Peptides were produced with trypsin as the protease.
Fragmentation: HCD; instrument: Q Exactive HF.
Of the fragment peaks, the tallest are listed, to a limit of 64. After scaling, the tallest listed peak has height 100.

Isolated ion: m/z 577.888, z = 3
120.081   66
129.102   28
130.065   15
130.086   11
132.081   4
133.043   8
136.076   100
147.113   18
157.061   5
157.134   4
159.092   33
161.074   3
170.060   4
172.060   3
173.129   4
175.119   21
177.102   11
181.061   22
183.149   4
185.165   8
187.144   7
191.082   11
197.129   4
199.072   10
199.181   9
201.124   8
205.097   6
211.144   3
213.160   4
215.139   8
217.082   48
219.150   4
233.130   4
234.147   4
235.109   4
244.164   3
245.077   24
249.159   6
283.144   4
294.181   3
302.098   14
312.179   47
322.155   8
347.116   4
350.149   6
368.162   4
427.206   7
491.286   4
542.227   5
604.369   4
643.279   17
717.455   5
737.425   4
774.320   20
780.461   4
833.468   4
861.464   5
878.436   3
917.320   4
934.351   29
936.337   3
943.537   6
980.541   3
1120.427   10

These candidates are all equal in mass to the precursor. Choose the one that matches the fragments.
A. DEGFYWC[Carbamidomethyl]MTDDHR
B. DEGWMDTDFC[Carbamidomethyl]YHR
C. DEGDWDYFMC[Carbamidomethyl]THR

Answer: A (DEGFYWC[Carbamidomethyl]MTDDHR). Matched b and y ions by option: 10 for A, 4 for B and 4 for C.

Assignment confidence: almost certain
Fragment ions: 120.081 is immonium F; 133.043 is immonium C(cam); 136.076 is immonium Y; 159.092 is immonium W; 175.119 is y1; 177.102 is internal-GF-CO; 205.097 is internal-GF; 217.082 is a2; 245.077 is b2; 302.098 is b3; 312.179 is y2; 322.155 is internal-YW-CO; 347.116 is internal-WC[Carbamidomethyl]; 350.149 is internal-YW; 368.162 is internal-GFY; 427.206 is y3; 542.227 is y4; 643.279 is y5; 774.320 is y6; 917.320 is y7-NH3; 934.351 is y7; 1120.427 is y8